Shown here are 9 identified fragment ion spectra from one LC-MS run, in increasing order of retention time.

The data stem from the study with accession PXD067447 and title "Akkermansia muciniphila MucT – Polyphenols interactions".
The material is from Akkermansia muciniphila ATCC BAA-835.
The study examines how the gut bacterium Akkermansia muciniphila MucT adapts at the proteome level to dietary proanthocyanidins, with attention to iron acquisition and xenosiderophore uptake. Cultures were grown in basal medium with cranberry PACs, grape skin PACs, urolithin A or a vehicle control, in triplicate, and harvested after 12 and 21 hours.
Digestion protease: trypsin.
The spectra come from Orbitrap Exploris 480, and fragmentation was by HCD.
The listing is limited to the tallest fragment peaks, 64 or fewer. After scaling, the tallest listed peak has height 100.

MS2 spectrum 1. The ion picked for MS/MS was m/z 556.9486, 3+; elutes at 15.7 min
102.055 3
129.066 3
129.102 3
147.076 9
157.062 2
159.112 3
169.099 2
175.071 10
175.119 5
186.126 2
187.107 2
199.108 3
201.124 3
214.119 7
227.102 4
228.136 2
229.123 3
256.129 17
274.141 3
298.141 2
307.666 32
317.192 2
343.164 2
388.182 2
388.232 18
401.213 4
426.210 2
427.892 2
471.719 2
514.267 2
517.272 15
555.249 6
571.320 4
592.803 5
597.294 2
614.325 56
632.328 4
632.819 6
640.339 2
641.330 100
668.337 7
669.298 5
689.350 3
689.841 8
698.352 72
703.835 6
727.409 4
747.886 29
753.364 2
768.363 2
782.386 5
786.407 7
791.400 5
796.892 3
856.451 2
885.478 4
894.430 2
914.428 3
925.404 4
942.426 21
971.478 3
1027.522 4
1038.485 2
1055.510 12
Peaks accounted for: 175.119 is y1; 317.192 is y3; 388.232 is y4; 517.272 is y5; 614.325 is y6; 307.666 is y6++; 727.409 is y7; 856.451 is y8; 971.478 is y9; 592.803 is y11++; 641.330 is y12++; 747.886 is y14++; 791.400 is y15++; 175.071 is b2; 274.141 is b3; 388.182 is b4; 698.352 is b7; 942.426 is b9; 471.719 is b9++; 1055.510 is b10; 597.294 is y6-NH3; 632.328 is y12-H2O++; 632.819 is y12-NH3++; 689.350 is y13-H2O++; 689.841 is y13-NH3++; 157.062 is b2-H2O; 256.129 is b3-H2O; 925.404 is b9-NH3; 1038.485 is b10-NH3; 703.835 is b14-NH3++; 147.076 is a2; 914.428 is a9; 1027.522 is a10; 159.112 is internal-SV-CO; 169.099 is internal-SV-H2O; 187.107 is internal-SV; 199.108 is internal-PE-CO; 214.119 is internal-VN; 227.102 is internal-PE; 298.141 is internal-PEA; 426.210 is internal-PGRD; 555.249 is internal-PGRDE; 668.337 is internal-PGRDEL; 102.055 is imm E
Best hit: SSVNPGRDELPEAAAR - 99%
Mods: none; Elemental formula: C68H113N23O26; Error: +0.8 ppm; Bond coverage: 13 of 15; Order not fixed by the main ion series: G6-R7
Further peaks fit a co-eluting peptide: EVVSQGLPER/2 at m/z 557.30, with 401.213 is y3; 571.320 is y5; 786.407 is y7; 885.478 is y8

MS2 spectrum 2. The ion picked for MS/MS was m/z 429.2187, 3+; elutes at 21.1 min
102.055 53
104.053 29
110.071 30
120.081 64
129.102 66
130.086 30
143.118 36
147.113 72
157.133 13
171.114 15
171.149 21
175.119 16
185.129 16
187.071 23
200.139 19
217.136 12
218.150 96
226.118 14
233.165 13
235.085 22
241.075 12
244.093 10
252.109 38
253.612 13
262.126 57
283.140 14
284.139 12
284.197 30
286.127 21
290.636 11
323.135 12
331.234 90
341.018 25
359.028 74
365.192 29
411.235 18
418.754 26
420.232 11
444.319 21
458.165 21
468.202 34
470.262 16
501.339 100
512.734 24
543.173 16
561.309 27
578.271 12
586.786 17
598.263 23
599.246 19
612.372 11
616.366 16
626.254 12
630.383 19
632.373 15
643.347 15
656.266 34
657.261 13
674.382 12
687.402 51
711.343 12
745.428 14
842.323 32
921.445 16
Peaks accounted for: 147.113 is y1; 218.150 is y2; 331.234 is y3; 444.319 is y4; 501.339 is y5; 630.383 is y6; 687.402 is y7; 921.445 is y9; 586.786 is y11++; 365.192 is b3; 468.202 is b4; 599.246 is b5; 656.266 is b6; 842.323 is b8; 129.102 is y1-H2O; 130.086 is y1-NH3; 612.372 is y6-H2O; 578.271 is y11-NH3++; 200.139 is a2; 143.118 is internal-GL-CO; 157.133 is internal-LA-CO; 171.114 is internal-GL; 185.129 is internal-LA; 187.071 is internal-GE; 241.075 is internal-HC; 244.093 is internal-GEG; 252.109 is internal-NH; 284.197 is internal-GLL; 102.055 is imm E; 104.053 is imm M; 110.071 is imm H
Best hit: LNHCMGEGLLAK - 99%
Mods: none; Elemental formula: C54H92N16O16S2; Error: +1.9 ppm; Bond coverage: 10 of 11; Order not fixed by the main ion series: N2-H3

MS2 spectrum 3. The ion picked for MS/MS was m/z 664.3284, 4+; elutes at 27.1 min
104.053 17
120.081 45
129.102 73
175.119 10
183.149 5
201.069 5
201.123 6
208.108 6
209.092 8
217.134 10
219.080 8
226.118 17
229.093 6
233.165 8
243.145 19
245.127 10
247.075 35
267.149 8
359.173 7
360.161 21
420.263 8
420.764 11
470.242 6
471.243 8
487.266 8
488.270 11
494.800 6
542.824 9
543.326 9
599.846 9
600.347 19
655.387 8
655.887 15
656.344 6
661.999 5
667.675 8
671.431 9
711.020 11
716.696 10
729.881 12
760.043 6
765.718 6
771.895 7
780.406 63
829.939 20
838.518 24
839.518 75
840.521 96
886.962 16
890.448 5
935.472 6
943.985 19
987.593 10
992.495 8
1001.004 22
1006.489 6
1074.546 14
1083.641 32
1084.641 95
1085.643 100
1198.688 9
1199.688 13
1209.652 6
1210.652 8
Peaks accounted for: 175.119 is y1; 729.881 is y12++; 780.406 is y13++; 829.939 is y14++; 886.962 is y15++; 943.985 is y16++; 1001.004 is y17++; 667.675 is y17+++; 1074.546 is y18++; 716.696 is y18+++; 765.718 is y19+++; 247.075 is b2; 360.161 is b3; 771.895 is y13-NH3++; 935.472 is y16-NH3++; 992.495 is y17-NH3++; 219.080 is a2; 104.053 is imm M; 120.081 is imm F
Best hit: MDLFFNNNVTEGYKNHSQIARR - 90%
Mods: none; Elemental formula: C115H176N36O35S; Error: +1.0 ppm; Bond coverage: 10 of 21; Order not fixed by the main ion series: M1-D2, E11-R21

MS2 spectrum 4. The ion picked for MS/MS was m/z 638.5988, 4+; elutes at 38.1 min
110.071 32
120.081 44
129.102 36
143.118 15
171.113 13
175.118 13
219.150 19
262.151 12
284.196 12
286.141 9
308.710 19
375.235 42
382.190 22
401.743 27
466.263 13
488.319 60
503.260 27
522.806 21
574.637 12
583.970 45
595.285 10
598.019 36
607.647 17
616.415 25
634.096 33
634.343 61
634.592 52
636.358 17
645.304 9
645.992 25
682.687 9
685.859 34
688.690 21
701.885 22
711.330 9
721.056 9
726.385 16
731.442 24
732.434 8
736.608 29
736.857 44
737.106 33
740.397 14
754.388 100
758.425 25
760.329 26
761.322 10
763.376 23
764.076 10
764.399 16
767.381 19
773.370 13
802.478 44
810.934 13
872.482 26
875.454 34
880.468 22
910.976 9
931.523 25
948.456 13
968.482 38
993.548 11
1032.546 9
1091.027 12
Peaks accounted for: 175.118 is y1; 262.151 is y2; 375.235 is y3; 488.319 is y4; 616.415 is y5; 308.710 is y5++; 731.442 is y6; 802.478 is y7; 401.743 is y7++; 931.523 is y8; 466.263 is y8++; 522.806 is y9++; 598.019 is y15+++; 636.358 is y16+++; 645.304 is b5; 760.329 is b6; 685.859 is b11++; 754.388 is b12++; 503.260 is b12+++; 810.934 is b13++; 875.454 is b14++; 583.970 is b14+++; 910.976 is b15++; 607.647 is b15+++; 968.482 is b16++; 645.992 is b16+++; 688.690 is b17+++; 726.385 is b18+++; 764.076 is b19+++; 634.096 is prec-H2O++++; 634.343 is prec-NH3++++; 110.071 is imm H; 634.592 is prec-NH3++++ 13C
Best hit: MLERDDLERIVHLEADKLISR - 99%
Mods: none; Elemental formula: C109H187N33O35S; Error: +2.9 ppm; Bond coverage: 12 of 20; Order not fixed by the main ion series: M1-D5, L7-V11

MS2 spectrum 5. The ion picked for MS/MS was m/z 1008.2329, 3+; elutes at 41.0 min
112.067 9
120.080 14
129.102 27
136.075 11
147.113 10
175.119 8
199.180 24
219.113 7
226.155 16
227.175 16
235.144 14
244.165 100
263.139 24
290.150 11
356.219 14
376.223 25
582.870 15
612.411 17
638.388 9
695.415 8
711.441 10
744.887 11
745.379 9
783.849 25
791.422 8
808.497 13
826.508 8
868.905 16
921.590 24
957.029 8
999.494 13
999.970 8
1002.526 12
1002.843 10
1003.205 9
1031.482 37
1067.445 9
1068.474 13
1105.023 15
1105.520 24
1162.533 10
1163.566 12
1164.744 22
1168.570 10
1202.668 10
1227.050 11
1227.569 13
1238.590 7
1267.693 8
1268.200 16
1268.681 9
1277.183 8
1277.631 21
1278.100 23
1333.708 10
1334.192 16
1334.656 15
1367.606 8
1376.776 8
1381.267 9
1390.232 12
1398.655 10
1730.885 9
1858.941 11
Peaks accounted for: 147.113 is y1; 244.165 is y2; 826.508 is y8; 1164.744 is y11; 582.870 is y11++; 1267.693 is y22++; 263.139 is b2; 376.223 is b3; 744.887 is b12++; 1730.885 is b14; 1858.941 is b15; 1277.183 is b22++; 1333.708 is b23++; 129.102 is y1-H2O; 226.155 is y2-H2O; 808.497 is y8-H2O; 638.388 is y12-NH3++; 1268.681 is b22-NH3++; 1381.267 is b24-H2O++; 235.144 is a2; 136.075 is imm Y; 1268.200 is y22++ 13C
Best hit: VYLLMQQNRVNELEQPLKEGVALLPK - 90%
Mods: none; Elemental formula: C136H228N36O39S; Error: +2.8 ppm; Bond coverage: 11 of 25; Order not fixed by the main ion series: V1-Y2, M5-E12, L13-E14, P16-K18, E19-A22

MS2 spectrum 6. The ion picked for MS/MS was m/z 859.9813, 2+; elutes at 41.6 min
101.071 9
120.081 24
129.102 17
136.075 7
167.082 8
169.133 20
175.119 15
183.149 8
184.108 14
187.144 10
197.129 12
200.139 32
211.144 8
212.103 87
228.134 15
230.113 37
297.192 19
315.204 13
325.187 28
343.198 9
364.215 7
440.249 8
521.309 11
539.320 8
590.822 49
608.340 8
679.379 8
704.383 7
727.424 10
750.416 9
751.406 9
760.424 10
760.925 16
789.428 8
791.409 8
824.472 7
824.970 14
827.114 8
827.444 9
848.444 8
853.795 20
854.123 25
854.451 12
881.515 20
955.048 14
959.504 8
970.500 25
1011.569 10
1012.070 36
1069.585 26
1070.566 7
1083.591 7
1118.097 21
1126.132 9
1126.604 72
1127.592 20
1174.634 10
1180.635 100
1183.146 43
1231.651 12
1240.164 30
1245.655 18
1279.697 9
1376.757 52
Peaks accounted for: 608.340 is y6; 679.379 is y7; 750.416 is y8; 970.500 is y10; 1083.591 is y11; 1180.635 is y12; 590.822 is y12++; 1279.697 is y13; 1376.757 is y14; 230.113 is b3; 343.198 is b4; 440.249 is b5; 539.320 is b6; 129.102 is y1-H2O; 212.103 is b3-H2O; 325.187 is b4-H2O; 521.309 is b6-H2O; 101.071 is a2; 315.204 is a4; 169.133 is internal-PV-CO; 183.149 is internal-LP-CO; 197.129 is internal-PV; 211.144 is internal-LP; 120.081 is imm F; 136.075 is imm Y
Best hit: AGTLPVPLGYAAFASVGK - 99%
Mods: none; Elemental formula: C81H127N19O22; Error: +4.5 ppm; Bond coverage: 9 of 17; Order not fixed by the main ion series: A1-T3, G9-Y10, F13-K18

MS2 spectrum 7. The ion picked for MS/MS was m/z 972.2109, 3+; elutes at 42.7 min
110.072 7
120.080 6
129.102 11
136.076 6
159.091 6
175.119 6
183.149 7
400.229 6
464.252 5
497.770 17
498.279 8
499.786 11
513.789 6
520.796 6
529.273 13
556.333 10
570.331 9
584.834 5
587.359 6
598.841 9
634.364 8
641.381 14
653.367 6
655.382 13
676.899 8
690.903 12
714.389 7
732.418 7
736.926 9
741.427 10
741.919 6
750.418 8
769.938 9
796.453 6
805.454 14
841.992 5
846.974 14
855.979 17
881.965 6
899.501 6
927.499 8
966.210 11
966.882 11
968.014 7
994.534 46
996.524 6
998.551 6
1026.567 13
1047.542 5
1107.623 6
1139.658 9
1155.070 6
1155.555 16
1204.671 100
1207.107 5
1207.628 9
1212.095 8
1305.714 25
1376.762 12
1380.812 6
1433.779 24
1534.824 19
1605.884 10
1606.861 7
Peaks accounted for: 175.119 is y1; 587.359 is y5; 750.418 is y6; 994.534 is y8; 497.770 is y8++; 1107.623 is y9; 1204.671 is y10; 1305.714 is y11; 653.367 is y11++; 1376.762 is y12; 1433.779 is y13; 1534.824 is y14; 1605.884 is y15; 400.229 is b4; 529.273 is b5; 714.389 is b7; 927.499 is b9; 464.252 is b9++; 1026.567 is b10; 513.789 is b10++; 1139.658 is b11; 570.331 is b11++; 598.841 is b12++; 655.382 is b13++; 1380.812 is b14; 690.903 is b14++; 741.427 is b15++; 769.938 is b16++; 805.454 is b17++; 855.979 is b18++; 796.453 is b17-H2O++; 846.974 is b18-H2O++; 899.501 is a9; 966.210 is prec-H2O+++; 120.080 is imm F; 136.076 is imm Y
Best hit: TRAAEGKNVVLGLATGATPLPFYAELVR - 99%
Mods: none; Elemental formula: C132H216N36O38; Error: +1.1 ppm; Bond coverage: 18 of 27; Order not fixed by the main ion series: T1-A4, G6-K7, N8-V9, P21-F22, A24-V27

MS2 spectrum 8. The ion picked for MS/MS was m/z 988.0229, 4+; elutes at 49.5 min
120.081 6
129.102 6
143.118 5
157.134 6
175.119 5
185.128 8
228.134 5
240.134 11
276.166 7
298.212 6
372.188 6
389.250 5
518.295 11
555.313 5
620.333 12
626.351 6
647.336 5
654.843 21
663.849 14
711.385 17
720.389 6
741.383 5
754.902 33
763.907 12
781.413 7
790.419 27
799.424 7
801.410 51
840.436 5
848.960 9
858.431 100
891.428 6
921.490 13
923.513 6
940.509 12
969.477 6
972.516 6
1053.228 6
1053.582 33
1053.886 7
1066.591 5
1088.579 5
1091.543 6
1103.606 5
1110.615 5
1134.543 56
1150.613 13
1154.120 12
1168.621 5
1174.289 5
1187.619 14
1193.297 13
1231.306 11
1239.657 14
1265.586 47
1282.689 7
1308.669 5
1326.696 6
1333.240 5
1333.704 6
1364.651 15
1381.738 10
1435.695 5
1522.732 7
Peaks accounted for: 891.428 is y8; 1091.543 is y10; 781.413 is y14++; 1103.606 is y20++; 1154.120 is y21++; 1282.689 is y24++; 1381.738 is y26++; 921.490 is y26+++; 1150.613 is y32+++; 1174.289 is y33+++; 1193.297 is y34+++; 1231.306 is y35+++; 372.188 is b4; 1187.619 is b12; 129.102 is y1-H2O; 240.134 is b3-H2O; 120.081 is imm F
Best hit: GSLNGASFRVPTPTGSLTDFVAVLKKDVTVEEVNAAMK - 90%
Mods: none; Elemental formula: C174H286N46O56S; Error: -1.1 ppm; Bond coverage: 11 of 37; Order not fixed by the main ion series: G1-L3, S7-T12, P13-T14, G15-L17, D19-L24, K25-V28, T29-V30, E31-K38
Further peaks fit a co-eluting peptide: ALIEQADKALGESLSAVMFEGPGEELTR/3 at m/z 987.84, with 175.119 is y1; 185.128 is b2; 276.166 is y2; 298.212 is b3; 389.250 is y3; 518.295 is y4; 555.313 is b5; 626.351 is b6; 647.336 is y5; 741.383 is b7; 801.410 is y7; 858.431 is y8; 940.509 is b9; 1110.615 is b11; 1134.543 is y10; 1239.657 is b12; 1265.586 is y11; 1326.696 is b13; 1364.651 is y12; 1435.695 is y13; 1522.732 is y14

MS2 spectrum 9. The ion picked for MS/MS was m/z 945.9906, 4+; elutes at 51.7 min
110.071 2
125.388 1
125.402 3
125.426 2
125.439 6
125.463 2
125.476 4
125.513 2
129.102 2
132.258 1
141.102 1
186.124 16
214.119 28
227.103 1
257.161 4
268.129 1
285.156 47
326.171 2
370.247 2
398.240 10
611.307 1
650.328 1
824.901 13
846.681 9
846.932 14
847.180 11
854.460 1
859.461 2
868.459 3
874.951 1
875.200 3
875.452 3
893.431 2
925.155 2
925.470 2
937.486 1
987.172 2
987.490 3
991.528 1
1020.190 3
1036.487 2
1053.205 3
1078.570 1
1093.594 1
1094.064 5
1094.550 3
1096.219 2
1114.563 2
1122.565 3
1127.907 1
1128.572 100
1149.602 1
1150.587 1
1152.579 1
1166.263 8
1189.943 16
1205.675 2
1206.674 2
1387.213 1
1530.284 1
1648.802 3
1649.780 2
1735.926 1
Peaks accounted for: 650.328 is y6; 991.528 is y10; 1078.570 is y11; 1149.602 is y12; 1648.802 is y17; 824.901 is y17++; 893.431 is y18++; 1036.487 is y21++; 1387.213 is y27++; 987.172 is y29+++; 1020.190 is y30+++; 1053.205 is y31+++; 1096.219 is y32+++; 1128.572 is y33+++; 1166.263 is y34+++; 874.951 is y34++++; 1189.943 is y35+++; 214.119 is b2; 285.156 is b3; 398.240 is b4; 268.129 is b3-NH3; 186.124 is a2; 257.161 is a3; 370.247 is a4; 227.103 is internal-PE; 326.171 is internal-PEV; 611.307 is internal-PEVVAD; 110.071 is imm H; 875.200 is y34++++ 13C; 875.452 is y34++++ 13C2
Best hit: NVAIPEVVADYIGRLVNATHPGESEASGGVKYGASPR - 90%
Mods: none; Elemental formula: C165H262N48O54; Error: +2.7 ppm; Bond coverage: 15 of 36; Order not fixed by the main ion series: N1-V2, A9-D10, Y11-V16, N17-T19, P21-E25, G28-K31, Y32-R37